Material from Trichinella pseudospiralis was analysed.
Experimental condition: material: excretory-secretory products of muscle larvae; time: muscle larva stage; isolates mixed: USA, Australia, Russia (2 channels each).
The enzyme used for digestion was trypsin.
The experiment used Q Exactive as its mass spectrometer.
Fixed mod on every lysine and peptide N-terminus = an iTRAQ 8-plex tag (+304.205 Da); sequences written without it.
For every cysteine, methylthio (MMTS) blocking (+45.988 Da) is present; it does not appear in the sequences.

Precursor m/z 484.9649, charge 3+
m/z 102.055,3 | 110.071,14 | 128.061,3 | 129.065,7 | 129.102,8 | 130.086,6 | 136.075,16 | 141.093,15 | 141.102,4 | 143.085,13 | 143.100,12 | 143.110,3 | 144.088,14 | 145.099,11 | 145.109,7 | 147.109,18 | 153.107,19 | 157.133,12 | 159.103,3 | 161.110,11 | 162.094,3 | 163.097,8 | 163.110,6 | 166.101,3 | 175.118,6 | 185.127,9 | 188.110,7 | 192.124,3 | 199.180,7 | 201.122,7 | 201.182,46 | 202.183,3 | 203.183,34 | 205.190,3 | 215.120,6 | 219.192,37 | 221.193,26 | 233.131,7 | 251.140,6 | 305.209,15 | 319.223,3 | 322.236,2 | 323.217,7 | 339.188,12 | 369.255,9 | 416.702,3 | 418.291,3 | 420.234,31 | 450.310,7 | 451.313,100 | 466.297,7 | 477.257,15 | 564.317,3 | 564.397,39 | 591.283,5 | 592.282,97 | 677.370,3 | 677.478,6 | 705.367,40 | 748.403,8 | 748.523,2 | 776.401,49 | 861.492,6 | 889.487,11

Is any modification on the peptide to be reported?
Yes, it bears deamidation on N3.

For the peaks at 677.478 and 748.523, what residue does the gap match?
Spacing 71.045 -> alanine (A), residue mass 71.037.

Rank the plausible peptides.
#1 DGN(+0.98)IALIK (0.99)

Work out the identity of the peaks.
451.313 y1 +K, 564.397 y2 +I, 677.478 y3 +L, 748.523 y4 +A, 420.234 b1 +D, 477.257 b2 +G, 592.282 b3 +N(+0.98), 705.367 b4 +I, 776.401 b5 +A, 889.487 b6 +L, 677.370 a4, 748.403 a5, 861.492 a6, 157.133 int IA-CO, 185.127 int IA, 305.209 intact tag